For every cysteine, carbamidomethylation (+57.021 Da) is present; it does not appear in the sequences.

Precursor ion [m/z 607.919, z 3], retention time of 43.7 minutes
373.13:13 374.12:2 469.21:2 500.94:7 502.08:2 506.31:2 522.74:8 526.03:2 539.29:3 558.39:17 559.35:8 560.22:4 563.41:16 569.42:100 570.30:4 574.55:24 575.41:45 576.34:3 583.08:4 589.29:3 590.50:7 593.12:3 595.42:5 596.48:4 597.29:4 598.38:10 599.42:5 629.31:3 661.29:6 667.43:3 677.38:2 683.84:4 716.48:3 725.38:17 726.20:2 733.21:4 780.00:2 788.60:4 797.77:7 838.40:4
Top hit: LPEEPS[Phospho]SEDEQQPEK
Confidence: tentative, 60%
Also possible: LPEEPSS[Phospho]EDEQQPEK [doubtful, 25%]
The doubt is over which residue is modified.
From protein: Intersectin-1 (Itsn1, Q9Z0R4); Residues: 329-343; Protein's organism: Mus musculus; Observed mass: 1820.735 Da
Fragment assignments (best match):
y3	373.13
y3 iso1	374.12
b4	469.21
p-H3PO4+++	575.41
b10++	597.29
y5	629.31
b11++	661.29
b12++	725.38
b6	733.21
b14++	838.40

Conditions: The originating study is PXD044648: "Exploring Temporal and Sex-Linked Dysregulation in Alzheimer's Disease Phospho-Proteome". The sample was obtained from Mus musculus. Sample details: material: hippocampus; time: 9 months of age; extract: TiO2-enriched phosphopeptides. Protein cleavage by trypsin. Acquired on LTQ Orbitrap Elite with CID. Low-resolution MS/MS; allow 0.5 m/z on fragment masses.